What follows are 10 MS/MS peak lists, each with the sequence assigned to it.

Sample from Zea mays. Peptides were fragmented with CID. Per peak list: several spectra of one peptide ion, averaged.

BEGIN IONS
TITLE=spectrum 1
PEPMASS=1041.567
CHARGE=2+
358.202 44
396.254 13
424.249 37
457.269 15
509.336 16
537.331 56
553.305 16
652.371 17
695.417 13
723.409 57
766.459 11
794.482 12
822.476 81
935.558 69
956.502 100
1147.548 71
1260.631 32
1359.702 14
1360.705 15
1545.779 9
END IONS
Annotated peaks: 358.202 (y3) | 396.254 (a5) | 424.249 (b5) | 457.269 (y4) | 509.336 (a6) | 537.331 (b6) | 553.305 (internal-PGVLW) | 652.371 (internal-PGVLWV) | 695.417 (a7) | 723.409 (b7) | 794.482 (a8) | 822.476 (b8) | 935.558 (b9) | 956.502 (y17++) | 1147.548 (y10) | 1260.631 (y11) | 1359.702 (y12) | 1360.705 (y12 13C) | 1545.779 (y13)
Call: GLPGVLWVLPDSYLDVPNK (high, 90%)

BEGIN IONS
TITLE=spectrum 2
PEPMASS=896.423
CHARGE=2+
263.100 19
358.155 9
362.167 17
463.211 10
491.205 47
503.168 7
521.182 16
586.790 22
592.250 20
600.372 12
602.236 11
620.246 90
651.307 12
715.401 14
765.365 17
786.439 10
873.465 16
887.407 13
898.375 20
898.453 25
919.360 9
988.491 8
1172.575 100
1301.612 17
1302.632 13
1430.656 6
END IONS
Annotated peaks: 263.100 (b2) | 358.155 (internal-VEE) | 362.167 (b3) | 463.211 (a4) | 491.205 (b4) | 586.790 (y11++) | 592.250 (a5) | 600.372 (y5) | 602.236 (b5-H2O) | 620.246 (b5) | 651.307 (y12++) | 715.401 (y6) | 765.365 (y14++) | 786.439 (y7) | 873.465 (y8) | 887.407 (p-H2O++) | 919.360 (b8) | 988.491 (y9) | 1172.575 (y11) | 1301.612 (y12) | 1302.632 (y12 13C) | 1430.656 (y13)
Call: FDVEEPSDSADQALLR (very high, 99%)

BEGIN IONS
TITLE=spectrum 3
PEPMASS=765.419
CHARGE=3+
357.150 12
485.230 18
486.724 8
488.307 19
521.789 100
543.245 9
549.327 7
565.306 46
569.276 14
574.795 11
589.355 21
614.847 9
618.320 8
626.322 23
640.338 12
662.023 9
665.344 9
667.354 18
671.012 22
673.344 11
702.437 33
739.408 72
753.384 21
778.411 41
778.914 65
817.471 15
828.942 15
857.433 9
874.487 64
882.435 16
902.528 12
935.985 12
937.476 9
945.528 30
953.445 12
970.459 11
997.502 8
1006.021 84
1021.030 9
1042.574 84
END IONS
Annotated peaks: 357.150 (internal-PC(cam)V) | 488.307 (y4) | 521.789 (y10++) | 565.306 (y11++) | 589.355 (y5) | 640.338 (b6) | 671.012 (y19+++) | 673.344 (y13++) | 702.437 (y6) | 739.408 (b7) | 778.411 (y15++) | 778.914 (y15++ 13C) | 817.471 (y7) | 874.487 (y8) | 945.528 (y9) | 997.502 (y19-NH3++) | 1006.021 (y19++) | 1042.574 (y10)
Call: GLIPC(cam)VVPLSESPAGDLTSLLR (very high, 99%)

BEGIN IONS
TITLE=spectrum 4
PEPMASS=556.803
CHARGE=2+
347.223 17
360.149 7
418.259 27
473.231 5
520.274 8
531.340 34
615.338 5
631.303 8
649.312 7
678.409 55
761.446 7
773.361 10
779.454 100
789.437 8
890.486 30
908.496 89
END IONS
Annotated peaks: 347.223 (y3) | 418.259 (y4) | 531.340 (y5) | 678.409 (y6) | 761.446 (y7-H2O) | 779.454 (y7) | 890.486 (y8-H2O) | 908.496 (y8)
Call: GFETFLASLK (very high, 99%)

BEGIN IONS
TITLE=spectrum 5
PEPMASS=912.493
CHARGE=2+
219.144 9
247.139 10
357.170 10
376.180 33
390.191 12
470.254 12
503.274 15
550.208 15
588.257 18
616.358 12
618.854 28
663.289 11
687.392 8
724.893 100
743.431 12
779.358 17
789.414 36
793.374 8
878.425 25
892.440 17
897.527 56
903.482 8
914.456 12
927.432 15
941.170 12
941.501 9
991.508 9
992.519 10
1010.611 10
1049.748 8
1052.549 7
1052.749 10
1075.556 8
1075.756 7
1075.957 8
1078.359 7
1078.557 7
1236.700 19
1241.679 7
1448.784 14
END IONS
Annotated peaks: 219.144 (a2) | 247.139 (b2) | 357.170 (internal-LDQ) | 376.180 (b3) | 390.191 (y3) | 470.254 (internal-LLDQ) | 503.274 (y4) | 588.257 (b5) | 616.358 (y5) | 618.854 (y11++) | 687.392 (y6) | 724.893 (y13++) | 789.414 (y14++) | 897.527 (y8) | 903.482 (p-H2O++) | 927.432 (b8) | 1010.611 (y9) | 1236.700 (y11) | 1448.784 (y13)
Call: FVEPDPELPLALLDQK (very high, 99%)

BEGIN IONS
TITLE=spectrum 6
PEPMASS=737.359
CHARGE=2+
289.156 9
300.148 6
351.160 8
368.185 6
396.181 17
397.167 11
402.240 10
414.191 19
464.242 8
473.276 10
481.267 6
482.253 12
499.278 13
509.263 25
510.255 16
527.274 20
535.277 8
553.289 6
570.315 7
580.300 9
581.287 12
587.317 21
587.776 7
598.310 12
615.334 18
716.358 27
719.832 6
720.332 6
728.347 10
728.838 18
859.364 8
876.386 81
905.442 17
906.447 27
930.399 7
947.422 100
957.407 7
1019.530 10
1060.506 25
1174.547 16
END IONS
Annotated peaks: 289.156 (y2) | 300.148 (b3) | 396.181 (b4-H2O) | 397.167 (b4-NH3) | 402.240 (y3) | 414.191 (b4) | 473.276 (y4) | 499.278 (a5) | 509.263 (b5-H2O) | 527.274 (b5) | 570.315 (a6) | 580.300 (b6-H2O) | 581.287 (b6-NH3) | 587.317 (y5) | 587.776 (y10++) | 598.310 (b6) | 716.358 (y6) | 728.347 (p-H2O++) | 728.838 (p-NH3++) | 859.364 (y7-NH3) | 876.386 (y7) | 930.399 (y8-NH3) | 947.422 (y8) | 1060.506 (y9) | 1174.547 (y10)
Call: EGLNLAC(cam)ENALNR (very high, 99%)

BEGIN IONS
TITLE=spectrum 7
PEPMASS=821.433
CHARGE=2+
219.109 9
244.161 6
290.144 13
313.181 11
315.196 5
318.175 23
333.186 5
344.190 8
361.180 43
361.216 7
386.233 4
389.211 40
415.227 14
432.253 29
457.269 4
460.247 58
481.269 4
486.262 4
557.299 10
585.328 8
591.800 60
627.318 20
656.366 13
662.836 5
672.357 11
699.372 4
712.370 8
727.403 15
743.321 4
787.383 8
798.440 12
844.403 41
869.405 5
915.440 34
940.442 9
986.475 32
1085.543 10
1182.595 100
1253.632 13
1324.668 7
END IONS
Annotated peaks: 219.109 (b2) | 244.161 (y2) | 313.181 (internal-AVAA) | 315.196 (y3) | 318.175 (b3) | 361.216 (a4) | 386.233 (y4) | 389.211 (b4) | 432.253 (a5) | 457.269 (y5) | 460.247 (b5) | 557.299 (b6) | 585.328 (y7) | 591.800 (y14++) | 627.318 (y15++) | 656.366 (b7) | 662.836 (y16++) | 672.357 (y8) | 712.370 (y17++) | 727.403 (b8) | 787.383 (y9) | 798.440 (b9) | 844.403 (y10) | 915.440 (y11) | 986.475 (y12) | 1085.543 (y13) | 1182.595 (y14) | 1253.632 (y15) | 1324.668 (y16)
Call: FAVAAPVAAGDSGAAAAPK (very high, 99%)

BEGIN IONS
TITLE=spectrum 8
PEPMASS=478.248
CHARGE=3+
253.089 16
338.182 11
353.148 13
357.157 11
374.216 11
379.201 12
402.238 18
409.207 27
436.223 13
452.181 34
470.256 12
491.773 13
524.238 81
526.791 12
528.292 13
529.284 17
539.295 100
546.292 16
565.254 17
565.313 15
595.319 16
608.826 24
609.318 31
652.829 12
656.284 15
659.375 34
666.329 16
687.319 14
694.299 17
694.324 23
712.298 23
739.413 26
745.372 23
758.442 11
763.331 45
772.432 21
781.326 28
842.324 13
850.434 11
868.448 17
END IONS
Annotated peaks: 253.089 (internal-DH) | 338.182 (internal-SIH) | 402.238 (y3) | 452.181 (b5) | 526.791 (y9++) | 539.295 (y4) | 565.254 (b6) | 595.319 (y10++) | 652.829 (y11++) | 694.324 (b7) | 739.413 (y6) | 763.331 (b8-H2O) | 781.326 (b8) | 850.434 (y7-H2O) | 868.448 (y7)
Call: GADHALESIHNIR (very high, 99%)

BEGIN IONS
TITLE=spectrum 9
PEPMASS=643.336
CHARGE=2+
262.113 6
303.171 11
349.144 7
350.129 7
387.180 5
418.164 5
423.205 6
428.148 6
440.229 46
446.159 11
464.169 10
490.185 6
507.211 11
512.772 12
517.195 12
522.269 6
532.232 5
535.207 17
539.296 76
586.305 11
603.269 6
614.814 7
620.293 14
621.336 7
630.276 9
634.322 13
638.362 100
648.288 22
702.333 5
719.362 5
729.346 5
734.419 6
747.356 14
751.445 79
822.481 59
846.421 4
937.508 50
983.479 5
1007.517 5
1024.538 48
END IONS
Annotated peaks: 262.113 (b3) | 303.171 (y2) | 349.144 (b4) | 350.129 (internal-FSD) | 387.180 (internal-SDAL) | 423.205 (y3-NH3) | 440.229 (y3) | 446.159 (b5-H2O) | 464.169 (b5) | 507.211 (a6) | 512.772 (y9++) | 517.195 (b6-H2O) | 522.269 (y4-NH3) | 535.207 (b6) | 539.296 (y4) | 586.305 (y10++) | 614.814 (y11++) | 620.293 (a7) | 621.336 (y5-NH3) | 630.276 (b7-H2O) | 634.322 (p-H2O++) | 638.362 (y5) | 648.288 (b7) | 719.362 (a8) | 729.346 (b8-H2O) | 734.419 (y6-NH3) | 747.356 (b8) | 751.445 (y6) | 822.481 (y7) | 846.421 (b9) | 937.508 (y8) | 983.479 (b10) | 1007.517 (y9-NH3) | 1024.538 (y9)
Call: GGFSDALVVHQR (very high, 99%)

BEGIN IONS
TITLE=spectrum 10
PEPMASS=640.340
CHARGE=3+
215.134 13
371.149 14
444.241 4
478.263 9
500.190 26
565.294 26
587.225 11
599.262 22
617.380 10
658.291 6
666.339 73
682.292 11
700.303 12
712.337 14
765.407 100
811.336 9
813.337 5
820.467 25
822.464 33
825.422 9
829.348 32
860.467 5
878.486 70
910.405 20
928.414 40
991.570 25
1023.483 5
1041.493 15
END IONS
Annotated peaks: 215.134 (a2) | 371.149 (internal-PSAD) | 478.263 (y4) | 500.190 (internal-PSADE) | 565.294 (y5) | 599.262 (internal-PSADEV) | 666.339 (y6) | 682.292 (b7-H2O) | 700.303 (b7) | 765.407 (y7) | 811.336 (b8-H2O) | 829.348 (b8) | 878.486 (y8) | 910.405 (b9-H2O) | 928.414 (b9) | 991.570 (y9) | 1023.483 (b10-H2O) | 1041.493 (b10)
Call: ELSPSADEVIIVTSSLMK (high, 90%)